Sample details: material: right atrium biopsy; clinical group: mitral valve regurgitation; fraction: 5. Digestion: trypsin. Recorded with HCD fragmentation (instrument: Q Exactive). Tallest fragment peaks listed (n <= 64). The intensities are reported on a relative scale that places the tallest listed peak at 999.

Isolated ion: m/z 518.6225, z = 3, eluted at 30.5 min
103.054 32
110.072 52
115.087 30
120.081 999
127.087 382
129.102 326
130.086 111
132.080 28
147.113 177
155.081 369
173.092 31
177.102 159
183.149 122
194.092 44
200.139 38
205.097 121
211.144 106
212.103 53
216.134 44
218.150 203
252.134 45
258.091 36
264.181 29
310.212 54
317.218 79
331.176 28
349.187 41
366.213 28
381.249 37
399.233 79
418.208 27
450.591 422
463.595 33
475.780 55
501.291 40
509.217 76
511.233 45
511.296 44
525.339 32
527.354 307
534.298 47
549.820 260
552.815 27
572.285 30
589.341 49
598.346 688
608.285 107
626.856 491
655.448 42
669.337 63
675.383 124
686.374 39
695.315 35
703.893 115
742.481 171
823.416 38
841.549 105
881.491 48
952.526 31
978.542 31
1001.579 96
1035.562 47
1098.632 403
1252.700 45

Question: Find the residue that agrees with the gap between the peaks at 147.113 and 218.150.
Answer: Spacing 71.037 -> alanine (A), residue mass 71.037.

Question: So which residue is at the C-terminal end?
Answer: K = lysine.

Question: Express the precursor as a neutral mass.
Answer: The calculation (m/z − 1.00728) × 3 returns 1552.846 Da.

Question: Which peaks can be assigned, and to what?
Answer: 147.113 -> y(1)+ | 218.150 -> y(2)+ | 317.218 -> y(3)+ | 527.354 -> y(5)+ | 264.181 -> y(5)++ | 655.448 -> y(6)+ | 742.481 -> y(7)+ | 841.549 -> y(8)+ | 1001.579 -> y(9)+ | 501.291 -> y(9)++ | 1098.632 -> y(10)+ | 549.820 -> y(10)++ | 598.346 -> y(11)++ | 1252.700 -> y(12)+ | 626.856 -> y(12)++ | 675.383 -> y(13)++ | 450.591 -> y(13)+++ | 703.893 -> y(14)++ | 205.097 -> b(2)+ | 129.102 -> y(1)-H2O+ | 130.086 -> y(1)-NH3+ | 200.139 -> y(2)-H2O+ | 589.341 -> y(11)-H2O++ | 177.102 -> a(2)+ | 127.087 -> GP-CO internal | 155.081 -> GP internal | 183.149 -> PL-CO internal | 211.144 -> PL internal | 212.103 -> GPG internal | 216.134 -> SK internal | 252.134 -> PGP internal | 258.091 -> PC[Carbamidomethyl] internal | 310.212 -> PLV internal | 349.187 -> PGPP internal | 381.249 -> PLVA internal | 509.217 -> PGPPC[Carbamidomethyl] internal | 572.285 -> PC[Carbamidomethyl]VSK internal | 608.285 -> PGPPC[Carbamidomethyl]V internal | 669.337 -> PPC[Carbamidomethyl]VSK internal | 120.081 -> imm F

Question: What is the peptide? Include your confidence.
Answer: FGPGPPC[Carbamidomethyl]VSKPLVAK (prob. 0.99)